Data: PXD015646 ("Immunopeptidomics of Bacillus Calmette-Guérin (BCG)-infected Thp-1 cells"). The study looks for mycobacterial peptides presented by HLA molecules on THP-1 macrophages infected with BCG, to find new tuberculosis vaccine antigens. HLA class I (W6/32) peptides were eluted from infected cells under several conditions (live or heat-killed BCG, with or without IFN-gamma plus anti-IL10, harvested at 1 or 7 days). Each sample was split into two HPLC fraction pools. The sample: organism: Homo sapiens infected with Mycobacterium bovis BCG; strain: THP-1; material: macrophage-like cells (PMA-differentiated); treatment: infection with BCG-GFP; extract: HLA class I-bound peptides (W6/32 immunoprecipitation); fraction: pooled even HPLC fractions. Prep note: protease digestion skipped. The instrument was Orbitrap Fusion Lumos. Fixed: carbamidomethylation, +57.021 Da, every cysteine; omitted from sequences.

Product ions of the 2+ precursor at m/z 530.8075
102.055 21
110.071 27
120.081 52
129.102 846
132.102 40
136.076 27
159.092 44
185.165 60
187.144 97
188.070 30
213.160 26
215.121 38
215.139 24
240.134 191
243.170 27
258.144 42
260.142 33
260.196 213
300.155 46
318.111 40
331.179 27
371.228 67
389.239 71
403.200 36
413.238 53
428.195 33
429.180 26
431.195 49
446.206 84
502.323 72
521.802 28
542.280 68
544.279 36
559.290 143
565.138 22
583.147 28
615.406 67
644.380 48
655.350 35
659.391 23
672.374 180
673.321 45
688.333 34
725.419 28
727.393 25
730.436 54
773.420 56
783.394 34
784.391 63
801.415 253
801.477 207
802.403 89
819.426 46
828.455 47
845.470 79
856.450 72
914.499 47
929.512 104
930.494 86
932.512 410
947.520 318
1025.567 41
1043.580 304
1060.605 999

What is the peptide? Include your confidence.
1. KMADILEKI (0.99)

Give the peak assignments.
1060.605: prec
932.512: y8
801.415: b7
260.196: y2
801.477: y7
672.374: b6
559.290: b5
929.512: b8
446.206: b4
502.323: y4
389.239: y3
371.228: y3-H2O
615.406: y5
784.391: b7-NH3
773.420: a7
730.436: y6
413.238: ADIL internal
431.195: MADI internal
644.380: a6
914.499: y8-H2O
300.155: ADI internal
318.111: MAD internal
132.102: y1
655.350: b6-NH3
428.195: b4-H2O
260.142: b2
521.802: prec-H2O^2
243.170: y2-NH3
331.179: b3
429.180: b4-NH3
102.055: imm E

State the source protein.
GRAM domain-containing protein 4 (GRAMD4, Q6IC98, Homo sapiens), residues 315 to 323.

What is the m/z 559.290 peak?
That's b5 at m/z 559.290, in other words the first 5 residues (KMADI), charge 1+.